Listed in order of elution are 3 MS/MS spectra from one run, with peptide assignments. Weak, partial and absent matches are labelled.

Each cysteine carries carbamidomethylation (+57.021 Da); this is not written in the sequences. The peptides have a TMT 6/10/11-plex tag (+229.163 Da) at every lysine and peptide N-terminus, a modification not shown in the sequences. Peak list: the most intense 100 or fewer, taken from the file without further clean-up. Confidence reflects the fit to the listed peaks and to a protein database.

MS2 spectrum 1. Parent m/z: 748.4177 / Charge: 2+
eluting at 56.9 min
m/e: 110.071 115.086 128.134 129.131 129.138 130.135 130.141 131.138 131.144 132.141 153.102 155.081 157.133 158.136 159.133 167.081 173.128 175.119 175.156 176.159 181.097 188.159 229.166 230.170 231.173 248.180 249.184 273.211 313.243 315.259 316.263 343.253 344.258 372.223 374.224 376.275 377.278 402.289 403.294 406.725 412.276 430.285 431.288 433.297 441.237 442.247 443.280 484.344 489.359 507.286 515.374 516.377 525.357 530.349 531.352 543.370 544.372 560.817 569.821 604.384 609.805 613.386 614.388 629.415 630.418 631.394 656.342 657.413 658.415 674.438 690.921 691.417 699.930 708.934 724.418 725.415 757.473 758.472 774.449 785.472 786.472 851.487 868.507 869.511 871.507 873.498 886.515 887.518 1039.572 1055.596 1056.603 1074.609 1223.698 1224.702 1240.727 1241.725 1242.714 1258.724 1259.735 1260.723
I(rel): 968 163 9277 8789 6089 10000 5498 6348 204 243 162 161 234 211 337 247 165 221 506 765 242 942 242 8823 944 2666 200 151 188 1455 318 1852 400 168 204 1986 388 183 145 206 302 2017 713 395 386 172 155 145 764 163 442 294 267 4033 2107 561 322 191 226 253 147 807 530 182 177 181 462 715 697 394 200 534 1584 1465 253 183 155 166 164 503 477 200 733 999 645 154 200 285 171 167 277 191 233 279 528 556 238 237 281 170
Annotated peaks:
- reporter, 130.135
- reporter, 128.134
- whole tag, 230.170
- reporter, 129.131
- reporter, 131.138
- reporter, 129.138
- reporter, 130.141
- y3+, 530.349
- y3+ isotope, 531.352
- b2+, 430.285
- y1+, 376.275
- b1+, 343.253
- a1+, 315.259
- whole tag isotope, 231.173
- y4-H3PO4+, 613.386
- b6-H3PO4+, 868.507
- b4+, 657.413
- b2+ isotope, 431.288
- b3+, 543.370
- y4-H3PO4+ isotope, 614.388
- b5+, 785.472
- b5+ isotope, 786.472
- a3+, 515.374
- b1+ isotope, 344.258
- y2+, 433.297
- y1+ isotope, 377.278
- b3+ isotope, 544.372
- a1+ isotope, 316.263
- b2-H2O+, 412.276
- a3+ isotope, 516.377
- b3-H2O+, 525.357
- reporter isotope, 132.141
- reporter, 131.144
- a2+, 402.289
- a4+, 629.415
- y8-H3PO4+, 1055.596
- a5+, 757.473
First choice: ISINQT(+79.97)PGK, 99%
Elemental formula: C57[13C]8H113N14[15N]2O21P; Monoisotopic mass: 1494.8213 Da; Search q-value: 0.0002; Precursor neutral mass: 1494.821 Da

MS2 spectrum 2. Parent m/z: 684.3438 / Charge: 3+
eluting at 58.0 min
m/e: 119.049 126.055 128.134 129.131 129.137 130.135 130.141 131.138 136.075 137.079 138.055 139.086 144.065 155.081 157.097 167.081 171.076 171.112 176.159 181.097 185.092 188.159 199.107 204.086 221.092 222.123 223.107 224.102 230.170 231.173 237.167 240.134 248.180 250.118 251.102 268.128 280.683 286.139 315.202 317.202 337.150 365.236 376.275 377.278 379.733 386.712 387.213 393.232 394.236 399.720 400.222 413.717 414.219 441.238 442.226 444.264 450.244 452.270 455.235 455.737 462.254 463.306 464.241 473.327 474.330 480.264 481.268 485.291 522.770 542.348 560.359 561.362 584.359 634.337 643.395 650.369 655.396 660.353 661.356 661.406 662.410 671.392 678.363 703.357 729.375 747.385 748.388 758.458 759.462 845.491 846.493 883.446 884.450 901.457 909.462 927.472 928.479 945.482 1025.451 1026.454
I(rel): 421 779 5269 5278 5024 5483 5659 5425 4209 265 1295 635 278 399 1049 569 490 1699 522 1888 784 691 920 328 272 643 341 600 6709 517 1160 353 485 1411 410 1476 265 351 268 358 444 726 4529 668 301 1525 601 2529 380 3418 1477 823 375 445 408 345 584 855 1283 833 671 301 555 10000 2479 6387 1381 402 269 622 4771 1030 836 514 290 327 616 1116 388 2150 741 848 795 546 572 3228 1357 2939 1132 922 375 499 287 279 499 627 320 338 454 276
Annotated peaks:
- y2+, 473.327
- whole tag, 230.170
- b2+, 480.264
- reporter, 130.141
- reporter, 130.135
- reporter, 131.138
- reporter, 129.131
- reporter, 128.134
- reporter, 129.137
- y3+, 560.359
- y1+, 376.275
- immonium Y, 136.075
- b5-H3PO4+, 747.385
- y5+, 758.458
- b1+, 393.232
- y2+ isotope, 474.330
- y4+, 661.406
- int. PT-H2O, 181.097
- int. PT-CO, 171.112
- int. SPT-H2O, 268.128
- b2+ isotope, 481.268
- b5-H3PO4+ isotope, 748.388
- y2++, 237.167
- y5+ isotope, 759.462
- b4-H2O+, 660.353
- int. SP-CO, 157.097
- y3+ isotope, 561.362
- y6+, 845.491
- int. PT, 199.107
- a2+, 452.270
- b4+, 678.363
- int. SP, 185.092
- y4+ isotope, 662.410
- a1+, 365.236
- b2-H2O+, 462.254
- y1+ isotope, 377.278
- y3-H2O+, 542.348
- int. SP-H2O, 167.081
- whole tag isotope, 231.173
- b7-H2O+, 1025.451
- int. YS, 251.102
- b4-H2O+ isotope, 661.356
- b1+ isotope, 394.236
- y6+ isotope, 846.493
- int. SPT, 286.139
- int. YS-CO, 223.107
- b7-H3PO4+, 945.482
- a4+, 650.369
- y5++, 379.733
- y4-H2O+, 643.395
- b7-H2O+ isotope, 1026.454
- immonium Y isotope, 137.079
- y3++, 280.683
First choice: YSPTS(+79.97)PTYSPTSPK, 95%
Elemental formula: C84[13C]8H142N17[15N]2O31P; Monoisotopic mass: 2050.0066 Da; Precursor neutral mass: 2050.010 Da

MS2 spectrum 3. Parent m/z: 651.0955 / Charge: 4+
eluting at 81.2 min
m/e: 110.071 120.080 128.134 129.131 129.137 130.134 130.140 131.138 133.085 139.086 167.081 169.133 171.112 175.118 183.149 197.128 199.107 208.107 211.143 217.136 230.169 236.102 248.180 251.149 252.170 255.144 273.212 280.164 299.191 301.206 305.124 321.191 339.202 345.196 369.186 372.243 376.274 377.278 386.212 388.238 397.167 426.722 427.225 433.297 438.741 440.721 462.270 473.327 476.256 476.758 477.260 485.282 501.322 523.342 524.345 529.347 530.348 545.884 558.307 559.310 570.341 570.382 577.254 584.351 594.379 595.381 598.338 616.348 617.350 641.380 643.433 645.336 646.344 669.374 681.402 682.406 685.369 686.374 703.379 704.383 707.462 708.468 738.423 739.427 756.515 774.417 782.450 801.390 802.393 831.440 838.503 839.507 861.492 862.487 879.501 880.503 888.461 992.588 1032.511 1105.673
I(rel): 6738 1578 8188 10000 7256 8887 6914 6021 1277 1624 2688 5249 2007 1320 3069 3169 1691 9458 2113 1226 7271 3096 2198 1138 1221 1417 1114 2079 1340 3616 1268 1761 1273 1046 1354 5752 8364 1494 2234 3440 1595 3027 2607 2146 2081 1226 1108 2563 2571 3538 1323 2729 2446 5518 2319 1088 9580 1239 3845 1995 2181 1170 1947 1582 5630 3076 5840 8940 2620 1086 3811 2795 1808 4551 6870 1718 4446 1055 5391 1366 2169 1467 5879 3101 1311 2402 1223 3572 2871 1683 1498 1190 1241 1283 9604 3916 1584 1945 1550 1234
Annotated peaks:
- reporter, 129.131
- y9+, 879.501
- b4+, 616.348
- reporter, 130.134
- reporter, 128.134
- whole tag, 230.169
- reporter, 129.137
- reporter, 130.140
- y7+, 681.402
- reporter, 131.138
- b4-H2O+, 598.338
- b5+, 703.379
- b5-H2O+, 685.369
- y9+ isotope, 880.503
- b1+, 301.206
- b2+, 388.238
- y5+, 485.282
- b4+ isotope, 617.350
- a3+, 473.327
- b3+, 501.322
- b6+, 774.417
- y4+, 386.212
- y10+, 992.588
- y7+ isotope, 682.406
- b7+, 831.440
- b8+, 888.461
- y6+, 584.351
- b10+, 1032.511
- y2-NH3+, 255.144
- b5+ isotope, 704.383
- y4-NH3+, 369.186
- y1+, 175.118
- y9-H2O+ isotope, 862.487
- y9-H2O+, 861.492
- y11+, 1105.673
- y8+, 782.450
- a1+, 273.212
- b5-H2O+ isotope, 686.374
First choice: ASLDSAGGSGSS(+79.97)PILLPTPVVGGPR, 80%; or ASLDSAGGSGS(+79.97)SPILLPTPVVGGPR, 15%
Precursor neutral mass: 2600.353 Da

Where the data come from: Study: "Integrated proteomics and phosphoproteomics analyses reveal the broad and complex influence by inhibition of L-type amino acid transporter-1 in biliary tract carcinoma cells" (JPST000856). The sample is from Homo sapiens. The sample: strain: KKU-213; material: biliary tract cancer cells; extract: IMAC phosphopeptide enrichment. Peptides were generated by digestion with trypsin. Spectra were acquired on Q Exactive.